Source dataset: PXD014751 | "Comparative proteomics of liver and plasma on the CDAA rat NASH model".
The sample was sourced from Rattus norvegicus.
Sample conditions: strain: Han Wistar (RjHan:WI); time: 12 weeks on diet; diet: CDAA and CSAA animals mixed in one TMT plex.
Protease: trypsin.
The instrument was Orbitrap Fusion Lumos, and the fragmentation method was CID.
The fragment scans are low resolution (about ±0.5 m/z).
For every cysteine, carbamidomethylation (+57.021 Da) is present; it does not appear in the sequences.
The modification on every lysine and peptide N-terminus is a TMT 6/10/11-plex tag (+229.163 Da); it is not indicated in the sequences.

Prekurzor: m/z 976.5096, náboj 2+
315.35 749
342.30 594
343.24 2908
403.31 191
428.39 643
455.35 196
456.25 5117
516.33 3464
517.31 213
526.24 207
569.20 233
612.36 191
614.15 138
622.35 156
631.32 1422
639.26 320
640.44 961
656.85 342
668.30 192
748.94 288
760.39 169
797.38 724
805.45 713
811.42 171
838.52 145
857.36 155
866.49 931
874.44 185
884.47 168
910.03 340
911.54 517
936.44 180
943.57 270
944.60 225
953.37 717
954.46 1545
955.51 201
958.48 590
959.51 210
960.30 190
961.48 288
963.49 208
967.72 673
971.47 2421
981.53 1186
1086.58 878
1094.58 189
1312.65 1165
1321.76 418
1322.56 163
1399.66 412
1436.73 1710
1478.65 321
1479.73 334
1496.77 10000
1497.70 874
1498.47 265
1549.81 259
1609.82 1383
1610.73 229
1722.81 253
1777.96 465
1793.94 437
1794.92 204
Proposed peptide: IIPSPEDPNEDIVER, 0.99
Mods: only the fixed ones
Calculated monoisotopic mass: 1951.0101 Da
Error: -2.8 ppm
Share of listed intensity explained: 83%
Bond coverage: 11 of 14
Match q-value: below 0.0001
Source protein: Joining chain of multimeric IgA and IgM (Jchain, G3V6G1)
Protein positions: 43-57
Protein's organism: Rattus norvegicus
Explained peaks:
  315.35 a1
  343.24 b1
  403.31 y3
  428.39 a2
  456.25 b2
  516.33 y4
  517.31 y4 isotope
  631.32 y5
  640.44 b4
  656.85 y11^2+
  748.94 y13^2+
  760.39 y6
  805.45 y14^2+
  866.49 b6
  954.46 y8-17
  955.51 y8-17 isotope
  963.49 b7-18
  967.72 parent-18^2+
  971.47 y8
  981.53 b7
  1086.58 y9
  1312.65 y11
  1321.76 b10
  1322.56 b10 isotope
  1399.66 y12
  1436.73 b11
  1478.65 y13-18
  1479.73 y13-17
  1496.77 y13
  1497.70 y13 isotope
  1549.81 b12
  1609.82 y14
  1610.73 y14 isotope
  1777.96 b14